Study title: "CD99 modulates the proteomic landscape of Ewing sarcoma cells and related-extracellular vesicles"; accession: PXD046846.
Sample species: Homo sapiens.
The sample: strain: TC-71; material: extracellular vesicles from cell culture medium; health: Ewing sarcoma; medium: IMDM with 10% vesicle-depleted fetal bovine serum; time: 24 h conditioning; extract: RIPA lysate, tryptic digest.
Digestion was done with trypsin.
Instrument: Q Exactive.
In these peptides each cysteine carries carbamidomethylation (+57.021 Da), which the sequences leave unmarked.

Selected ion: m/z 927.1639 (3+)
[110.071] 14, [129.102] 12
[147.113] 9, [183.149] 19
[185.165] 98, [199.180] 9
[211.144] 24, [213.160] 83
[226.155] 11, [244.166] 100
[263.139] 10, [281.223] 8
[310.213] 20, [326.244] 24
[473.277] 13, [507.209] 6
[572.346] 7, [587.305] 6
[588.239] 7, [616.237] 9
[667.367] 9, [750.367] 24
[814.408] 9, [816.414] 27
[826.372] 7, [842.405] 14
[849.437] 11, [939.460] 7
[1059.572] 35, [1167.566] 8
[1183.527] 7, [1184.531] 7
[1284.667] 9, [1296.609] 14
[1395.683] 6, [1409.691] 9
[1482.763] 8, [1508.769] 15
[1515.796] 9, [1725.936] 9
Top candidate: IVLLDESFHPLN(deam)ELVPLVYVEDPK
Confidence: 90%
Runners-up: none close
Molecular formula: C131H203N27O39
Precursor error: -1.2 ppm
Explained intensity: 78%
Bond coverage: 11 of 23
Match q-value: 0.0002
From protein: Alpha-2-macroglobulin (A2M, Q7SIH1)
Position in protein: 148-171
Neutral mass: 2778.470 Da
Order not fixed by the main ion series: I1-V2, L4-H9, P10-L11, N12-E13, L14-V15, P16-L17, V20-D22
Assigned peaks:
immonium H 110.071
y1-H2O+ 129.102
y1+ 147.113
internal PL-CO 183.149
a2+ 185.165
internal PL 211.144
b2+ 213.160
y2-H2O+ 226.155
y2+ 244.166
internal VY 263.139
internal LVP 310.213
b3+ 326.244
internal PLVY 473.277
internal YVED 507.209
internal PLVYV 572.346
y5+ 587.305
internal PLN(deam)ELV 667.367
y6+ 750.367
y7+ 849.437
y9+ 1059.572
b13+ 1508.769
y13+ 1515.796
y15+ 1725.936